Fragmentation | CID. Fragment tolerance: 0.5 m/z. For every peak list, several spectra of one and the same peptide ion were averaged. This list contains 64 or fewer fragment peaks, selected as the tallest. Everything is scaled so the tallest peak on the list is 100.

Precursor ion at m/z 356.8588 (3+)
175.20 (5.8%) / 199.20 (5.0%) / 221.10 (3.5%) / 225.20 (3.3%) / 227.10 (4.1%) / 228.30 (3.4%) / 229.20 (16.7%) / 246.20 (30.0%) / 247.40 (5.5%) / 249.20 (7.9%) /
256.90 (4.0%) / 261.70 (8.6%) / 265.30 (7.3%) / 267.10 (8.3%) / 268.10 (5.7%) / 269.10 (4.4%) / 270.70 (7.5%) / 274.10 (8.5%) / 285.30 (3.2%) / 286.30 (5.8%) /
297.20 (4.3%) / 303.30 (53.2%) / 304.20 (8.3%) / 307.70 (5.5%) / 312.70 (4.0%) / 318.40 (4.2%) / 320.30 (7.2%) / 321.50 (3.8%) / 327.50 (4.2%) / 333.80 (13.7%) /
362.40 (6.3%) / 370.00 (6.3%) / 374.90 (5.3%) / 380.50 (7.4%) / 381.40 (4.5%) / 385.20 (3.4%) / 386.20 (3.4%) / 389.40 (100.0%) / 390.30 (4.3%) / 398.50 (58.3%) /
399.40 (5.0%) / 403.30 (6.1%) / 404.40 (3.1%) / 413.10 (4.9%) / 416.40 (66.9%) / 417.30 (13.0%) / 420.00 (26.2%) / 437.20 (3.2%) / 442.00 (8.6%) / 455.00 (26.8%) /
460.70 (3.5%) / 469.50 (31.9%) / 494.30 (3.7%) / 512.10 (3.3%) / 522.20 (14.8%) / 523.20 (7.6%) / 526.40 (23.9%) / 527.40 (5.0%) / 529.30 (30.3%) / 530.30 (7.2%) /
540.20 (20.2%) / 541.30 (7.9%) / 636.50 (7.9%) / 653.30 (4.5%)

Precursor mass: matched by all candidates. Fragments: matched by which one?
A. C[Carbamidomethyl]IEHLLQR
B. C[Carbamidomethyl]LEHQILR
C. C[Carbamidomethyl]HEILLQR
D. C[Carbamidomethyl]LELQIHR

Candidate A. Matched b and y ions: 14 for A, 10 for B, 12 for C and 6 for D.

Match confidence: almost certain
Fragment annotation:
y(1) 175.20
a(2) 246.20
b(4)-H2O++ 261.70
b(2) 274.10
y(2) 303.30
y(5)++ 333.80
y(6)-H2O++ 389.40
y(6)++ 398.50
y(3) 416.40
y(3) iso1 417.30
y(7)++ 455.00
b(4)-H2O 522.20
y(4) 529.30
y(4) iso1 530.30
b(4) 540.20
b(4) iso1 541.30
b(5) 653.30